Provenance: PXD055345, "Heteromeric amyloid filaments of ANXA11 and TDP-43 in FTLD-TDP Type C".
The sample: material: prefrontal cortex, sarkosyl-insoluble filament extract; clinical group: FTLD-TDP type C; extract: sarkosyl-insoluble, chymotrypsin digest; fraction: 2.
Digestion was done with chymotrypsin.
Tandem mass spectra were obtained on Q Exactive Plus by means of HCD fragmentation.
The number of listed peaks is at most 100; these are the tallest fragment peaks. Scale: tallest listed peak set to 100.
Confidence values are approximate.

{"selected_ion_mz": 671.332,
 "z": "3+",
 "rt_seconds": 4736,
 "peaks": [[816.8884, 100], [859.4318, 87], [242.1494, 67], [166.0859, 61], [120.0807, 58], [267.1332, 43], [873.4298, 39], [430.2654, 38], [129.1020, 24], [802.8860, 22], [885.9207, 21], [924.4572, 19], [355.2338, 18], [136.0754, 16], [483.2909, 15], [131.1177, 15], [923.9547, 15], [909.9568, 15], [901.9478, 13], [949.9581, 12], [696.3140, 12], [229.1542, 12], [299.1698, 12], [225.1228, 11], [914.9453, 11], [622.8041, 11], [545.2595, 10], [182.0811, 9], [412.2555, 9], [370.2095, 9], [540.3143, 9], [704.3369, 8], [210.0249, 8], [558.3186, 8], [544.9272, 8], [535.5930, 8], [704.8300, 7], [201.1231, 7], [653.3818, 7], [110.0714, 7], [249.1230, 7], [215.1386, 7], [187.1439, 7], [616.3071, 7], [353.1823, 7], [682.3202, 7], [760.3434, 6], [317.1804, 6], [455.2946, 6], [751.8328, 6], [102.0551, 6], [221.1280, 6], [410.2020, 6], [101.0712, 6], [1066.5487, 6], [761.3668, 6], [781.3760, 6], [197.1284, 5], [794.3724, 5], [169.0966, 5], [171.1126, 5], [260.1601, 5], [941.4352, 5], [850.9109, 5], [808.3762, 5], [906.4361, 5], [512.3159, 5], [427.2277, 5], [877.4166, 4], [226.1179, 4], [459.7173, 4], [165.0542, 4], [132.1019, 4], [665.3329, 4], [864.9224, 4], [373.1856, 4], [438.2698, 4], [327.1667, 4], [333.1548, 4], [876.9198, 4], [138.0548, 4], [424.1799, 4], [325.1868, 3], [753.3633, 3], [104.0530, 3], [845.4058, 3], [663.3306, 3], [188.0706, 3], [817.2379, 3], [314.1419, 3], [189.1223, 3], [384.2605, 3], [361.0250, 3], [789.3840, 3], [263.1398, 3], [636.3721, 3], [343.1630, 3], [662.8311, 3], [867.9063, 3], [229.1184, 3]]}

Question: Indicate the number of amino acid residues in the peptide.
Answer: 16 amino acid residues.

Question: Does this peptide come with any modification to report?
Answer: Yes, specifically carbamidomethylation on C3 and carbamidomethylation on C4.

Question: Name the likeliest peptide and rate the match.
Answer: LQC[+57.0215]C[+57.0215]REVAARYPQITF
How sure: confident

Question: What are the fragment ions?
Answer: Q immonium = 101.07; E immonium = 102.06; F immonium = 120.08; Y immonium = 136.08; y1 = 166.09; internal VA = 171.11; internal IT-CO = 187.14; internal IT-H2O = 197.13; internal EV-CO = 201.12; internal IT = 215.14; b2-NH3 = 225.12; internal PQ = 226.12; internal EV = 229.12; b2 = 242.15; y2-H2O = 249.12; y2 = 267.13; b6^2 = 424.18; b10^2 = 622.80; prec-H2O^3 = 665.33; b11^2 = 704.34; b13-NH3^2 = 808.38; b13^2 = 816.89; b14-NH3^2 = 864.92; b14^2 = 873.43; y14-H2O^2 = 876.92; y14-NH3^2 = 877.42; y14^2 = 885.92; b15-H2O^2 = 914.95; b15^2 = 923.95; b15^2+i = 924.46; y15-NH3^2 = 941.44; y15^2 = 949.96

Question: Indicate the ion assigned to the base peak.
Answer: The peak at m/z 816.8884 is assigned to b13^2, which represents the first 13 residues (LQCCREVAARYPQ), charge 2+.

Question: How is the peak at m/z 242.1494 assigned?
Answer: m/z 242.1494, ion b2, the first 2 residues (LQ), charge 1+.